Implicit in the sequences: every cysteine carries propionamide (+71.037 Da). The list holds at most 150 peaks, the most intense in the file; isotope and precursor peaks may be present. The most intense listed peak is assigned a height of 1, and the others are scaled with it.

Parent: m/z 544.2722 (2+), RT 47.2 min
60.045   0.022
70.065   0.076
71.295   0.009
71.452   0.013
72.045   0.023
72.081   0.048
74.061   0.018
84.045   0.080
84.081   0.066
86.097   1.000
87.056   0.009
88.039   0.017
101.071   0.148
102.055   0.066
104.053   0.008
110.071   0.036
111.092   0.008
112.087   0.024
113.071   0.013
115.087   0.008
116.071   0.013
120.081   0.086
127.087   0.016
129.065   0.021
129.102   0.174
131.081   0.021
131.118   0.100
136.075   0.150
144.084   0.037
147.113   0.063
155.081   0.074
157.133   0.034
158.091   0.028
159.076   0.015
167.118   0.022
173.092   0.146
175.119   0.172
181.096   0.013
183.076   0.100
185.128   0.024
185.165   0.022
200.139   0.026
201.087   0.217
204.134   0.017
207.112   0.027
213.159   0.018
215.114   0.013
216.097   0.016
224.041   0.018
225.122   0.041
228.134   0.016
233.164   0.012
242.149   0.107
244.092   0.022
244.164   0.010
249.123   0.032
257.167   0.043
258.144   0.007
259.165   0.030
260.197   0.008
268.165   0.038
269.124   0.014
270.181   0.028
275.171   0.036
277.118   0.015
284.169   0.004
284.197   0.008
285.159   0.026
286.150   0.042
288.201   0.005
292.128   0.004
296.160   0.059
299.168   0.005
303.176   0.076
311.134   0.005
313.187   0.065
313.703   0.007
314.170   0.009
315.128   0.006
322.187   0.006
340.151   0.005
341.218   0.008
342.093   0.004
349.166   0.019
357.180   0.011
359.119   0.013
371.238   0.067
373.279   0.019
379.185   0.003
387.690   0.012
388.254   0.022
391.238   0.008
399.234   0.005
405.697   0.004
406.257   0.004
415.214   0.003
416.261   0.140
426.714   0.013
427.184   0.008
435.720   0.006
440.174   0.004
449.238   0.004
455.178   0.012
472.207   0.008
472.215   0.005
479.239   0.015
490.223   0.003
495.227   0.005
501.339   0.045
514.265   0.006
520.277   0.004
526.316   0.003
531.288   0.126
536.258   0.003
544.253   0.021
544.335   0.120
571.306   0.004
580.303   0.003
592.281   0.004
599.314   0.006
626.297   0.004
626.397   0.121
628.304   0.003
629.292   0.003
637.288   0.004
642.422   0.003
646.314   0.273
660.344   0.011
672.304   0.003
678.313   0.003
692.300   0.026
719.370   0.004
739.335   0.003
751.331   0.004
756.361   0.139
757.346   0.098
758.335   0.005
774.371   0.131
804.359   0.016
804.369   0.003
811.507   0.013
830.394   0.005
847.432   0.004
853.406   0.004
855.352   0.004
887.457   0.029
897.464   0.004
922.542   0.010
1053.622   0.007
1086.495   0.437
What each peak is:
175.119 y1 +R
303.176 y2 +Q
416.261 y3 +L
531.288 y4 +D
646.314 y5 +D
774.371 y6 +Q
387.690 y6^2
887.457 y7 +L
201.087 b2 +EA
314.170 b3 +L
158.091 y1-17
286.150 y2-17
399.234 y3-17
514.265 y4-17
628.304 y5-18
629.292 y5-17
756.361 y6-18
757.346 y6-17
435.720 y7-17^2
183.076 b2-18
296.160 b3-18
102.055 a1
173.092 a2
157.133 int AL-28
185.128 int AL
216.097 int QD-28
242.149 int LQ
244.092 int QD
313.187 int ALQ
359.119 int QDD
84.045 imm E-18
86.097 imm L/I
88.039 imm D
101.071 imm Q
112.087 imm R-17
ID: EALQDDLQR
Conf.: very high
Mods: none; Molecular formula: C44H74N14O18; Calculated monoisotopic mass: 1086.5306 Da; Matched intensity: 54%; Cleavages seen: 7 of 8; From protein: Retrotransposon-like protein 1 (RTL1, A6NKG5); Taxon: Homo sapiens

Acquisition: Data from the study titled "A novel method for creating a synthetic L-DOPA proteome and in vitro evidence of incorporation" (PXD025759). Species sampled: Homo sapiens. The sample: strain: SH-SY5Y; material: cell lysate tryptic digest (pooled, untreated cells); treatment: none (unconverted control digest); dose: none. The enzyme used for digestion was trypsin. Instrument used: Q Exactive.